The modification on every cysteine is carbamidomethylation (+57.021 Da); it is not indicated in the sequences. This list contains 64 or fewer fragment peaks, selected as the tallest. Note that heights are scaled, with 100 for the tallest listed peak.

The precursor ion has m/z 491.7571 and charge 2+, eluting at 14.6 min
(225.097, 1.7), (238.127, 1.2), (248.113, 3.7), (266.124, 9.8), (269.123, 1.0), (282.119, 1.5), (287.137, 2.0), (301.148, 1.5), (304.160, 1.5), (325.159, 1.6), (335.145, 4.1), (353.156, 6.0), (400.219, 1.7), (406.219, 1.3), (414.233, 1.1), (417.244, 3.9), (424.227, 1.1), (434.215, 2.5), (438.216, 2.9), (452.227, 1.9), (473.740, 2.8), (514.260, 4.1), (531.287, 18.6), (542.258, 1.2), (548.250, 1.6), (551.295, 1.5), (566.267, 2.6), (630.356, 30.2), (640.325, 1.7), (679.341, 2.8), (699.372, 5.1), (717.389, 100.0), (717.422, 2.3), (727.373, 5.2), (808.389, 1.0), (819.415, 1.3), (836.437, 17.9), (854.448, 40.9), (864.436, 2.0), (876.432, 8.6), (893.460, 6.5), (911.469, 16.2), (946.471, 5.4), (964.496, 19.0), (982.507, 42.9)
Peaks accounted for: [(304.16, "y2+"), (417.24, "y3+"), (531.29, "y4+"), (630.36, "y5+"), (717.39, "y6+"), (854.45, "y7+"), (911.47, "y8+"), (266.12, "b3+"), (353.16, "b4+"), (452.23, "b5+"), (566.27, "b6+"), (808.39, "b8+"), (287.14, "y2-NH3+"), (400.22, "y3-NH3+"), (514.26, "y4-NH3+"), (699.37, "y6-H2O+"), (836.44, "y7-H2O+"), (893.46, "y8-H2O+"), (248.11, "b3-H2O+"), (335.15, "b4-H2O+"), (434.22, "b5-H2O+"), (238.13, "a3+"), (325.16, "a4+"), (424.23, "a5+"), (982.51, "parent+"), (225.10, "internal HS"), (282.12, "internal GHS"), (301.15, "internal SVN"), (414.23, "internal SVNL")]
Interpretation: AGHSVNLER
ID confidence: very strong, 99%
Modifications: none
Molecular formula: C40H67N15O14
Calculated mass: 981.4992 Da
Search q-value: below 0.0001
Organism: Caulobacter vibrioides
Observed mass: 981.500 Da
Order not shown by the fragments: none

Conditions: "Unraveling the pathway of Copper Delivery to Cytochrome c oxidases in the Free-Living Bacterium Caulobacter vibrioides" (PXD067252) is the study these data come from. This one is from Caulobacter vibrioides NA1000. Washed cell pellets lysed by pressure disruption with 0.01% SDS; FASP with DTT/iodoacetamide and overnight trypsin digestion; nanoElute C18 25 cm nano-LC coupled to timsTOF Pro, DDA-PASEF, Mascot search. Experimental condition: strain: NA1000; material: whole cells. Enzyme: trypsin. Instrument | timsTOF Pro.